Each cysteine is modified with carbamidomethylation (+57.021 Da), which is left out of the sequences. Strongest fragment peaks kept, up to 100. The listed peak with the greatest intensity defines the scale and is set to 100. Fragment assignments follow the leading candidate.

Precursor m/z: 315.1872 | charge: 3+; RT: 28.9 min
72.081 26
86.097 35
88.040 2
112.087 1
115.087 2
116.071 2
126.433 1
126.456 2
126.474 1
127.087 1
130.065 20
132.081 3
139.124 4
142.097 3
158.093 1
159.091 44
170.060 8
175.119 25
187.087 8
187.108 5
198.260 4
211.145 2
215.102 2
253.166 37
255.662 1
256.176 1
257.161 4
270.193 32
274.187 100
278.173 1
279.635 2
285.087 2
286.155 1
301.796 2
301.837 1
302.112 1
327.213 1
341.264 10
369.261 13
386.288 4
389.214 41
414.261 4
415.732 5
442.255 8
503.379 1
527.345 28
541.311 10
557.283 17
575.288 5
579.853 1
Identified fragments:
- y1 +R, 175.119
- y2 +V, 274.187
- y3 +D, 389.214
- y4 +W, 575.288
- y6++ +RV, 415.732
- b2 +LR, 270.193
- b3 +V, 369.261
- b4++ +W, 278.173
- y1-NH3, 158.093
- y2-H2O, 256.176
- y2-NH3, 257.161
- y4-H2O, 557.283
- y4-NH3++, 279.635
- b2-NH3, 253.166
- b2-NH3++, 127.087
- a3, 341.264
- internal DV-CO, 187.108
- internal DV, 215.102
- internal VW, 286.155
- internal WD, 302.112
- internal RVW, 442.255
- V immonium, 72.081
- L/I immonium, 86.097
- D immonium, 88.040
- R-NH3 immonium, 112.087
- W immonium, 159.091
Candidate sequences:
#1 LRVWDVR: firm
Molecular formula: C43H70N14O10; Mass error: -0.2 ppm; Intensity explained: 79%; Backbone bonds with an ion: 6 of 6; Source protein: Coronin (SMACR_02227, A0A8S8ZN49); Protein positions: 203-209; Order not fixed by the main ion series: none

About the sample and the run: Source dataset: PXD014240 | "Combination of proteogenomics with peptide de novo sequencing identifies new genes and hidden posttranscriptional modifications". The analysed material came from Sordaria macrospora. Enzyme: trypsin.